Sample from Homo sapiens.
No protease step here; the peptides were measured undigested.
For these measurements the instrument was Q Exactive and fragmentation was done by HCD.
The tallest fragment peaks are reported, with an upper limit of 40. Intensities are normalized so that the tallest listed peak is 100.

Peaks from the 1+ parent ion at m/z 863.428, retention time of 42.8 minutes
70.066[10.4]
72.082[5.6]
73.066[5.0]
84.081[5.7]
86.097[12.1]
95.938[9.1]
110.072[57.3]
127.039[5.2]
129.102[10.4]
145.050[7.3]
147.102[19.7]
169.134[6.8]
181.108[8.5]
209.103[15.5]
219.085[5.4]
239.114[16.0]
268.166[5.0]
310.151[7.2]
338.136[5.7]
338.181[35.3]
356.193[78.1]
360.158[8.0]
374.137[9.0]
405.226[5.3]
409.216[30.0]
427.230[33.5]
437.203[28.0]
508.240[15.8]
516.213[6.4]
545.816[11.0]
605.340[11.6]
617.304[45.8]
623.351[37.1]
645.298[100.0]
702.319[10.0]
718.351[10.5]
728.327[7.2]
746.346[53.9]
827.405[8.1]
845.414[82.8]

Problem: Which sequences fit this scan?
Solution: [-17.0265]-QEPVAHTV
Confidence: 0.99

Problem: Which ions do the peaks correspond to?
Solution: 70.066 = imm(P) | 72.082 = imm(V) | 110.072 = imm(H) | 181.108 = internal AH-CO | 209.103 = internal AH | 239.114 = internal HT | 268.166 = internal PVA | 310.151 = internal AHT | 338.136 = b3+ | 338.181 = y3-H2O+ | 356.193 = y3+ | 405.226 = internal PVAH | 409.216 = y4-H2O+ | 427.230 = y4+ | 437.203 = b4+ | 508.240 = b5+ | 605.340 = y6-H2O+ | 617.304 = a6+ | 623.351 = y6+ | 645.298 = b6+ | 718.351 = a7+ | 746.346 = b7+ | 845.414 = precursor-H2O+

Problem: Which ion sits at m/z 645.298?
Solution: The ion observed at m/z 645.298 is b6+. It represents the first 6 residues (QEPVAH), charge 1+.

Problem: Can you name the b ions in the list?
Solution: b3, b4, b5, b6 and b7.

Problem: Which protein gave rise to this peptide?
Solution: SAM and SH3 domain-containing protein 3 (SASH3, O75995), residues 331 to 338.